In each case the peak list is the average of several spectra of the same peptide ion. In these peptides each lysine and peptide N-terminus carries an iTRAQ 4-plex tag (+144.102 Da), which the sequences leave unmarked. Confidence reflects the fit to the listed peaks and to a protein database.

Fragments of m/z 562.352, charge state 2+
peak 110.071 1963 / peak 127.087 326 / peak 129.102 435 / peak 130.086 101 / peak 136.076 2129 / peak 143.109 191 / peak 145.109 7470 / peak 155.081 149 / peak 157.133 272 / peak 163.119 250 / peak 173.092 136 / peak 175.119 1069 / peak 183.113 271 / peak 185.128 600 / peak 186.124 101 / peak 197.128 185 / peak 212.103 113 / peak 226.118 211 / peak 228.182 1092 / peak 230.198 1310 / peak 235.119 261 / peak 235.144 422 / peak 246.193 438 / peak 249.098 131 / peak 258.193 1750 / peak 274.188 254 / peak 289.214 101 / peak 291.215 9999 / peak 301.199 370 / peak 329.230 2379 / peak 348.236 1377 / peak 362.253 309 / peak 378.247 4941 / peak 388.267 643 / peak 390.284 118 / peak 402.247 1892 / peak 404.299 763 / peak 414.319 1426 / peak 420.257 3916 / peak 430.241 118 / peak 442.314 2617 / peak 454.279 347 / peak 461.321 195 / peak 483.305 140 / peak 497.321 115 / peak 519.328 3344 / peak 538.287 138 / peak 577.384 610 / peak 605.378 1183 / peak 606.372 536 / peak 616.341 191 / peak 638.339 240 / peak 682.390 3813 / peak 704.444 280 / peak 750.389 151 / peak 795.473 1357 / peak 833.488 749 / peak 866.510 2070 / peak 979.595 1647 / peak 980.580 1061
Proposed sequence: LALYVEK 99%
Chemical formula: C48[13C]6H90N10[15N]2O13; Monoisotopic mass: 1122.6892 Da; Backbone bonds with an ion: 6 of 6; Order not fixed by the main ion series: none
Identified fragments: {"136.076": "immonium Y", "145.109": "whole tag", "157.133": "internal-AL-CO", "185.128": "internal-AL", "230.198": "a1", "258.193": "b1", "274.188": "y1-NH3", "291.215": "y1", "329.230": "b2", "402.247": "y2-H2O", "414.319": "a3", "420.257": "y2", "442.314": "b3", "519.328": "y3", "577.384": "a4", "605.378": "b4", "606.372": "b4 isotope", "682.390": "y4", "704.444": "b5", "795.473": "y5", "833.488": "b6", "866.510": "y6"}

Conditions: The origin of the sample is Plasmodium falciparum. The peptide ions were fragmented by HCD.